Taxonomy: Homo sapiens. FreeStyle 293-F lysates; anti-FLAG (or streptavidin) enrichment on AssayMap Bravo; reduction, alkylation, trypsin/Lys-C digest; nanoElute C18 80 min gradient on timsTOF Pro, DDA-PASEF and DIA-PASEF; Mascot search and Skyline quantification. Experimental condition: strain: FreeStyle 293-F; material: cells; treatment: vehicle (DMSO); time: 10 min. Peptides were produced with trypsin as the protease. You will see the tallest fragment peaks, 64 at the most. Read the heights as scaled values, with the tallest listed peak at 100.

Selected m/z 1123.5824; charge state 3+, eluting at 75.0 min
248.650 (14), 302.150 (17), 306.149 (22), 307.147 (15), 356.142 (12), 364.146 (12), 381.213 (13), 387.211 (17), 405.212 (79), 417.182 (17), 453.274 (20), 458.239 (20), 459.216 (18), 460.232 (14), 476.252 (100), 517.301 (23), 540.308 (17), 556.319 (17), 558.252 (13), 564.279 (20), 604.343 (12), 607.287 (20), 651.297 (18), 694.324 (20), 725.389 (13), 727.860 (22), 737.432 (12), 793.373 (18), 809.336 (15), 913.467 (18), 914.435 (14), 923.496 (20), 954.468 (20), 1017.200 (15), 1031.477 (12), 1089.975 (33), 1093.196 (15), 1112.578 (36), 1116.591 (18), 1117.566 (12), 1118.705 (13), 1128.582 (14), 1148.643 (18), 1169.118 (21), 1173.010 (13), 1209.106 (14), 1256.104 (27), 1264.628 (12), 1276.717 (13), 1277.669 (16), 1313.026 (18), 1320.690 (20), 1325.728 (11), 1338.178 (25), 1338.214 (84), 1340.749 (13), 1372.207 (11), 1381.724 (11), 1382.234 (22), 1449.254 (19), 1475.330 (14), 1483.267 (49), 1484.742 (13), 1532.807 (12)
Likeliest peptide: (cam)-FTVAMSPELIQQFLQATVSGLHETQPPSVR (40%)
Observed mass: 3367.725 Da
Annotation: 306.149 -> b2, 381.213 -> PPSV internal, 405.212 -> b3, 453.274 -> PELI internal, 458.239 -> b4-H2O, 476.252 -> b4, 607.287 -> b5, 694.324 -> b6, 913.467 -> y8, 1117.566 -> p-H2O³⁺, 1128.582 -> b10-H2O, 1338.214 -> y24²⁺, 1381.724 -> y25²⁺, 1382.234 -> y25²⁺ isotope